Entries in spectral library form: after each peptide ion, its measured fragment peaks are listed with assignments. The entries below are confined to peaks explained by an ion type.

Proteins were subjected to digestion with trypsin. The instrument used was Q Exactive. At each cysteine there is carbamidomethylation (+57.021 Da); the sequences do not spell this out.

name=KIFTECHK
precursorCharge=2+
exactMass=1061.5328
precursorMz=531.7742
|M/Z|RA|assignment|
|:-:|:-:|:-:|
|84.080|0.67|immonium K-NH3|
|86.097|0.05|immonium L/I|
|101.108|0.09|a1|
|110.072|0.19|immonium H|
|120.081|0.03|immonium F|
|129.102|1.00|y1-H2O|
|130.087|0.05|y1-NH3|
|147.113|0.11|y1|
|266.162|0.03|y2-H2O|
|284.172|0.11|y2|
|391.130|0.04|internal-TEC|
|444.204|0.12|y3|
|522.774|0.06|precursor-H2O++|
|573.242|0.04|y4|
|674.291|0.07|y5|
|803.352|0.07|y6-H2O|
|821.359|0.53|y6|
|934.446|0.15|y7|
Conf.: 99%